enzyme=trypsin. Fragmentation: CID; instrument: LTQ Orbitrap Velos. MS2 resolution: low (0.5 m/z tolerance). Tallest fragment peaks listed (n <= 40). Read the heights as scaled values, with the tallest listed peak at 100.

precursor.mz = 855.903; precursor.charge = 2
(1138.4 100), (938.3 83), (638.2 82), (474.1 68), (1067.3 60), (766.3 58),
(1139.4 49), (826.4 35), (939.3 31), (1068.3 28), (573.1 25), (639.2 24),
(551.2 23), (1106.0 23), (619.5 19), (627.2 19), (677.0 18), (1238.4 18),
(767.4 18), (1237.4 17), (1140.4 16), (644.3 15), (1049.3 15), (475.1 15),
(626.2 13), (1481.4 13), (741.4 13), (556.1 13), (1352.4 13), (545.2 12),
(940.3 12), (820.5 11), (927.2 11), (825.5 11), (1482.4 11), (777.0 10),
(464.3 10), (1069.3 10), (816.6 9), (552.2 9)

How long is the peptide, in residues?
A total of 16 residues.

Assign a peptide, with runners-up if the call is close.
1) [+57.0215]-TAEDVAETAKSSTTSR	0.85
2) another sequence or form	0.15

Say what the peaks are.
1138.4 y11
938.3 y9
638.2 y6
474.1 b4
1067.3 y10
766.3 y7
1139.4 y11 M+1
939.3 y9 M+1
1068.3 y10 M+1
573.1 b5
639.2 y6 M+1
551.2 y5
619.5 y12^2+
677.0 y13^2+
767.4 y7 M+1
1237.4 y12
644.3 b6
475.1 b4 M+1
626.2 b6-H2O
1481.4 y14
741.4 y14^2+
1352.4 y13
545.2 a5
927.2 b9-H2O
1482.4 y14 M+1
777.0 y15^2+
464.3 y4
552.2 y5 M+1

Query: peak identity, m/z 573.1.
The ion observed at m/z 573.1 is b5. It represents the first 5 residues (TAEDV), charge 1+.

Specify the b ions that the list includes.
b4, b5 and b6.

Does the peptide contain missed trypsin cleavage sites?
It contains 1, located after K10.

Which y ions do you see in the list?
y4, y5, y6, y7, y9, y10, y11, y12, y13, y14 and y15.